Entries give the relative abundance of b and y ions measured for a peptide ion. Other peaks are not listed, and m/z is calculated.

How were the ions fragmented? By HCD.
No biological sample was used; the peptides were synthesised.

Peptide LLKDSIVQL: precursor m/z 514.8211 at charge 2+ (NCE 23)
  132.102: 0.206 (y(1))
  227.175: 0.261 (b(2))
  260.160: 0.642 (y(2))
  335.710: 0.020 (b(6)^2)
  355.270: 0.033 (b(3))
  359.229: 0.152 (y(3))
  385.245: 0.186 (b(7)^2)
  449.274: 0.722 (b(8)^2)
  458.279: 0.007 (y(8)^2)
  470.297: 0.038 (b(4))
  472.313: 0.011 (y(4))
  557.329: 0.053 (b(5))
  559.345: 0.003 (y(5))
  670.413: 0.533 (b(6))
  674.372: 0.017 (y(6))
  769.482: 1.000 (b(7))
  802.467: 0.422 (y(7))
  897.540: 0.270 (b(8))
  915.551: 0.092 (y(8))

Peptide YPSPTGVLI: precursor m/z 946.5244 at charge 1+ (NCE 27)
  245.186: 0.040 (y(2))
  261.123: 0.131 (b(2))
  348.155: 0.065 (b(3))
  546.256: 0.180 (b(5))
  599.376: 0.856 (y(6))
  603.277: 0.145 (b(6))
  686.408: 0.255 (y(7))
  702.346: 1.000 (b(7))
  783.461: 0.248 (y(8))
  815.430: 0.737 (b(8))

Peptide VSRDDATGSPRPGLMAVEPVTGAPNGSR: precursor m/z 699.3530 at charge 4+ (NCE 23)
  175.119: 0.011 (y(1))
  187.108: 0.012 (b(2))
  265.638: 0.043 (y(5)^2)
  301.156: 0.019 (y(6)^2)
  380.191: 0.031 (y(8)^2)
  429.725: 0.008 (y(9)^2)
  433.215: 0.006 (y(4))
  478.251: 0.384 (y(10)^2)
  514.256: 0.019 (b(15)^3)
  530.268: 0.189 (y(5))
  537.935: 0.057 (b(16)^3)
  542.773: 0.020 (y(11)^2)
  570.958: 0.028 (b(17)^3)
  571.781: 0.005 (b(11)^2)
  573.263: 0.014 (b(5))
  601.305: 0.047 (y(6))
  613.972: 0.046 (b(18)^3)
  646.323: 0.015 (b(19)^3)
  648.818: 0.006 (b(13)^2)
  658.327: 0.233 (y(7))
  679.346: 0.011 (b(20)^3)
  705.360: 0.067 (b(14)^2)
  713.028: 0.045 (b(21)^3)
  759.374: 0.286 (y(8))
  770.880: 0.142 (b(15)^2)
  778.398: 0.015 (y(16)^2)
  802.369: 0.007 (b(8))
  806.399: 0.421 (b(16)^2)
  855.933: 0.349 (b(17)^2)
  858.443: 0.040 (y(9))
  889.401: 0.010 (b(9))
  920.455: 1.000 (b(18)^2)
  955.496: 0.233 (y(10))
  1018.515: 0.084 (b(20)^2)
  1084.538: 0.013 (y(11))
  1097.550: 0.018 (b(22)^2)
  1133.068: 0.019 (b(23)^2)

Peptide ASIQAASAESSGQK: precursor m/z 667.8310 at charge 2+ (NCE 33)
  147.113: 0.047 (y(1))
  159.076: 0.094 (b(2))
  272.160: 0.056 (b(3))
  275.171: 0.032 (y(2))
  332.193: 0.130 (y(3))
  353.672: 0.010 (y(7)^2)
  400.219: 0.118 (b(4))
  419.225: 0.146 (y(4))
  471.256: 0.103 (b(5))
  506.257: 0.297 (y(5))
  532.254: 0.024 (y(11)^2)
  542.293: 0.020 (b(6))
  588.796: 0.014 (y(12)^2)
  635.299: 0.227 (y(6))
  706.337: 0.278 (y(7))
  793.369: 0.693 (y(8))
  864.406: 0.849 (y(9))
  935.443: 1.000 (y(10))
  1063.501: 0.286 (y(11))
  1176.585: 0.029 (y(12))